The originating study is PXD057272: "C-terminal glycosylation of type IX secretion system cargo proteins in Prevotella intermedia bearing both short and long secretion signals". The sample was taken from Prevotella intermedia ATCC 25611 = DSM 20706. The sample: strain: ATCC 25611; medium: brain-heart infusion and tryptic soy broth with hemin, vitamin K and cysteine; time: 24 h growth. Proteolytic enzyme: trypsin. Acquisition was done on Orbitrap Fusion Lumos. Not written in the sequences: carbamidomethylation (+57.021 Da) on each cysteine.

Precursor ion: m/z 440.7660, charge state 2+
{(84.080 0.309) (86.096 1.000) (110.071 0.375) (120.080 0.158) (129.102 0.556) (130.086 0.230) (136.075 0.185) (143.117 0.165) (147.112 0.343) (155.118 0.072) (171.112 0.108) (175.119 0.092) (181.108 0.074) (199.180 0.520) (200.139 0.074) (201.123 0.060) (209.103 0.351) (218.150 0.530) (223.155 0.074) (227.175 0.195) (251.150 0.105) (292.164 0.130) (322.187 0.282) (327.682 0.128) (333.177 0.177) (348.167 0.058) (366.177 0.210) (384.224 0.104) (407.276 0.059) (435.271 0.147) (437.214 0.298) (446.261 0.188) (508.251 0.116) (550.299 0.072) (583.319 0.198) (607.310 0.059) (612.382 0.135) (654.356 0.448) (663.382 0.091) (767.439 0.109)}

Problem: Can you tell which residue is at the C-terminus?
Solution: That is lysine (K).

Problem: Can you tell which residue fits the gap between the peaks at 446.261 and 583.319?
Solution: Gap: 137.058 | Match: histidine (H) | Residue mass: 137.059

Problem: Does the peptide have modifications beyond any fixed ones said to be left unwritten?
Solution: No modification to report.

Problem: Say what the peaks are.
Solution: 84.080 is immonium K-17; 86.096 is immonium L/I; 110.071 is immonium H; 129.102 is y1-18; 130.086 is y1-17; 147.112 is y1; 181.108 is int AH-28; 199.180 is a2; 200.139 is y2-18; 201.123 is y2-17; 209.103 is int AH; 218.150 is y2; 223.155 is int HI-28; 227.175 is b2; 251.150 is int HI; 292.164 is y5^2; 322.187 is int LAH; 327.682 is y6^2; 333.177 is y3; 366.177 is int HID; 384.224 is y7^2; 407.276 is a4; 435.271 is b4; 437.214 is int AHID; 446.261 is y4; 583.319 is y5; 654.356 is y6; 663.382 is b6; 767.439 is y7

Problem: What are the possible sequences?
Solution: LLAHIDAK [confident]